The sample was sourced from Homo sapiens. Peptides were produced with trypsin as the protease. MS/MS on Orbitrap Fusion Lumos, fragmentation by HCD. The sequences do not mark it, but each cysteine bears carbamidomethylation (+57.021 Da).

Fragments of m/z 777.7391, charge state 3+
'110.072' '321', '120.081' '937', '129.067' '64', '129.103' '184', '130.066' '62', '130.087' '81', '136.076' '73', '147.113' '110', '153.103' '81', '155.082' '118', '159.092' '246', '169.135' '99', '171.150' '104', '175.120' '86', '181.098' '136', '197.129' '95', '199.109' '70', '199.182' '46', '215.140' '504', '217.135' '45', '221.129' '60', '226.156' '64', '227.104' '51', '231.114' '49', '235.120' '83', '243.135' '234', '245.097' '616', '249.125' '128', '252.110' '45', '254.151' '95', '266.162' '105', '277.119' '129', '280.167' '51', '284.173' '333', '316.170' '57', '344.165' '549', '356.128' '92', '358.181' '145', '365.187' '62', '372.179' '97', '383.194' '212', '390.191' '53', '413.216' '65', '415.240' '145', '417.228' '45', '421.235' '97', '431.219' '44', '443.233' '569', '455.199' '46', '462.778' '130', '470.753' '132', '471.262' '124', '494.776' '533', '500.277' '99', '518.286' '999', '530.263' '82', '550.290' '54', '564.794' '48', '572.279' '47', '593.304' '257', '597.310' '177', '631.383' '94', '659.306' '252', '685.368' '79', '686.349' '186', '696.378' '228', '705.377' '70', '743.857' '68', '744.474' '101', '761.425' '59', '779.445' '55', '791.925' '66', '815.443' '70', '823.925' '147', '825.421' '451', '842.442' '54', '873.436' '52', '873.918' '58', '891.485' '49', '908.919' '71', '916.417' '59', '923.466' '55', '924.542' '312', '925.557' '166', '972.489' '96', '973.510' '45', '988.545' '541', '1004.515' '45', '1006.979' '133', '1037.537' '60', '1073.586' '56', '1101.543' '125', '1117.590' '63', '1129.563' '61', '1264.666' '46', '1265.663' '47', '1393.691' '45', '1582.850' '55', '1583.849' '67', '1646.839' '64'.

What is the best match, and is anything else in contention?
IEPM[Oxidation]VVPGVEFEPM[Oxidation]LIPHHK
Match confidence: almost certain
Alternative assignments: nothing close

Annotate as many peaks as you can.
147.11 → y1
284.17 → y2
421.24 → y3
518.29 → y4
891.49 → y7
988.55 → y8
494.78 → y8^2
1117.59 → y9
1264.67 → y10
1393.69 → y11
1646.84 → y14
823.93 → y14^2
243.14 → b2
685.37 → b6
129.10 → y1-H2O
130.09 → y1-NH3
266.16 → y2-H2O
500.28 → y4-H2O
924.54 → y8-CH4SO
462.78 → y8-CH4SO^2
550.29 → y9-H2O^2
1582.85 → y14-CH4SO
791.93 → y14-CH4SO^2
215.14 → a2
254.15 → int. VPG
344.17 → int. PM[Oxidation]V
358.18 → int. PM[Oxidation]L
372.18 → int. PHH
383.19 → int. PGVE
443.23 → int. PM[Oxidation]VV
530.26 → int. PGVEF
597.31 → int. PM[Oxidation]VVPG
659.31 → int. PGVEFE
705.38 → int. PM[Oxidation]LIPH
110.07 → Imm-H
120.08 → Imm-F
1265.66 → y10+i
1583.85 → y14-CH4SO+i

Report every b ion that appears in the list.
b2 and b6.

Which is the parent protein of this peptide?
Triacylglycerol hydrolase DDHD2 (DDHD2, O94830), residues 547 to 566.